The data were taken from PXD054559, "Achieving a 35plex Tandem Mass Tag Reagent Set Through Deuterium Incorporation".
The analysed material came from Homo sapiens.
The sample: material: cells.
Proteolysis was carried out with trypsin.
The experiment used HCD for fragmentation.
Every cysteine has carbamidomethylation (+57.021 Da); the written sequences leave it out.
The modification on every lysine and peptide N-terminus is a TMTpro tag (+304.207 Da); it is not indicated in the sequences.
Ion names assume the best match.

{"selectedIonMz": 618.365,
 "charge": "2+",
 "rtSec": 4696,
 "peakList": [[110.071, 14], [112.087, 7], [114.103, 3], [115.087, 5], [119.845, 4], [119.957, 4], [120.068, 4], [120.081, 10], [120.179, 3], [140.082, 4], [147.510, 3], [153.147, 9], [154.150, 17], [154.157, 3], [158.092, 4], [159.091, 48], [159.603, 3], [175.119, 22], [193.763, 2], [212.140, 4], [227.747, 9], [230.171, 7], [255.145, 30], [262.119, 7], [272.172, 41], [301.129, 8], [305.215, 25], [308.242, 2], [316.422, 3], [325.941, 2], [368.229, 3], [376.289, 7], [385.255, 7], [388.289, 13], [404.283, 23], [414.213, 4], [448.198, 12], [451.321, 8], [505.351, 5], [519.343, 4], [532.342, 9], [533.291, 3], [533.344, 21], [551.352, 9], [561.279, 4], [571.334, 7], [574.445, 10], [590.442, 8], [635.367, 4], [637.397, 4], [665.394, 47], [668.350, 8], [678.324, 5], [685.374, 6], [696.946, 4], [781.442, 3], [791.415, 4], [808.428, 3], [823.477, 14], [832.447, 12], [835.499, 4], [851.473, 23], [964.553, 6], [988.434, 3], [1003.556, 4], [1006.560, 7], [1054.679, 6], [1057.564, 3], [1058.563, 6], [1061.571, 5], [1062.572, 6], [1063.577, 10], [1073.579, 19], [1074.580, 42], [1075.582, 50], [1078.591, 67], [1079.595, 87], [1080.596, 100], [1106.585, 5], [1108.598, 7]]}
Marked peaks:
m/z 175.119: y1
m/z 272.172: y2
m/z 385.255: y3
m/z 571.334: y4
m/z 685.374: y5
m/z 832.447: y6
m/z 404.283: b1
m/z 551.352: b2
m/z 665.394: b3
m/z 851.473: b4
m/z 964.553: b5
m/z 158.092: y1-NH3
m/z 255.145: y2-NH3
m/z 368.229: y3-NH3
m/z 668.350: y5-NH3
m/z 533.344: b2-H2O
m/z 376.289: a1
m/z 637.397: a3
m/z 823.477: a4
m/z 414.213: int(NWI)
m/z 448.198: int(FNW)
m/z 561.279: int(FNWI)
m/z 112.087: R-NH3 immonium
m/z 120.081: F immonium
m/z 159.091: W immonium
m/z 305.215: intact tag
Peptide candidates:
  VFNWIPR - firm, 99%
Calculated monoisotopic mass: 1234.7147 Da
Intensity explained: 39%
Source protein: Intraflagellar transport protein 172 homolog (IFT172, Q9UG01)
Protein positions: 265-271
Taxon: Homo sapiens
Stretches of unproven order: none